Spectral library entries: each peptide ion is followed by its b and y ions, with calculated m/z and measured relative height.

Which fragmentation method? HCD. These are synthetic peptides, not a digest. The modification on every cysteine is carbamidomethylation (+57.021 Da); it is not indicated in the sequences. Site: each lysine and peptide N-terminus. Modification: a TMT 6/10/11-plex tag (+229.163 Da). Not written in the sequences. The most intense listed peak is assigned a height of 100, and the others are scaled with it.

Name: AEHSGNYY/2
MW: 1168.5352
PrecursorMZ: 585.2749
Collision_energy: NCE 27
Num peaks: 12
182.081 3 y1
327.674 7 b4^2
345.145 12 y2
356.185 6 b5^2
413.206 100 b6^2
430.250 6 b2
494.738 92 b7^2
567.309 20 b3
654.341 11 b4
711.362 10 b5
825.405 23 b6
988.469 2 b7

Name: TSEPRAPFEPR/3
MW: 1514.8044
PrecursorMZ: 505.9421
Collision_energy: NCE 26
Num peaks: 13
175.119 2 y1
272.172 51 y2
323.171 1 y5^2
400.727 3 b5^2
418.250 1 b2
436.245 1 b6^2
485.267 100 y8^2
547.292 52 b3
558.306 3 b8^2
622.827 79 b9^2
645.336 3 y5
671.354 1 b10^2
716.373 2 y6

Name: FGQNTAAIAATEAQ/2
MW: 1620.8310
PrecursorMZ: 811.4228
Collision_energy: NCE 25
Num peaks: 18
147.076 48 y1
218.114 79 y2
347.156 15 y3
448.204 25 y4
519.241 15 y5
562.319 4 b3
590.278 21 y6
676.362 4 b4
703.362 6 y7
777.409 10 b5
848.446 29 b6
919.484 100 b7
1032.568 98 b8
1103.605 60 b9
1174.642 52 b10
1275.689 23 b11
1404.732 33 b12
1475.769 17 b13

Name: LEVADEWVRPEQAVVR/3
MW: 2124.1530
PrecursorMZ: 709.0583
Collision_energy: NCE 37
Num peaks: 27
175.119 71 y1
274.187 4 y2
343.254 21 b1
399.727 7 y7^2
444.293 11 y4
472.297 29 b2
571.365 18 b3
572.352 21 y5
620.352 36 y10^2
642.402 14 b4
664.364 14 b9^2
684.873 100 y11^2
701.394 4 y6
742.386 4 y12^2
757.429 71 b5
777.412 18 b11^2
777.905 18 y13^2
798.447 68 y7
827.439 21 y14^2
841.441 25 b12^2
876.960 43 b13^2
886.472 46 b6
891.960 14 y15^2
926.494 29 b14^2
954.548 4 y8
976.028 14 b15^2
1072.551 11 b7

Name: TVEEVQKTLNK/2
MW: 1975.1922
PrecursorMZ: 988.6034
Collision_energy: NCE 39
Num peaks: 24
331.218 78 b1
376.276 41 y1
430.286 30 b2
490.319 28 y2
559.329 61 b3
595.387 3 y6^2
603.403 16 y3
636.882 7 b7^2
644.921 4 y7^2
687.406 8 b8^2
688.371 100 b4
704.450 30 y4
787.440 35 b5
800.969 2 b10^2
915.498 30 b6
1061.708 13 y5
1189.767 9 y6
1272.756 17 b7
1288.835 8 y7
1373.804 7 b8
1417.878 5 y8
1546.921 4 y9
1600.931 4 b10
1645.989 4 y10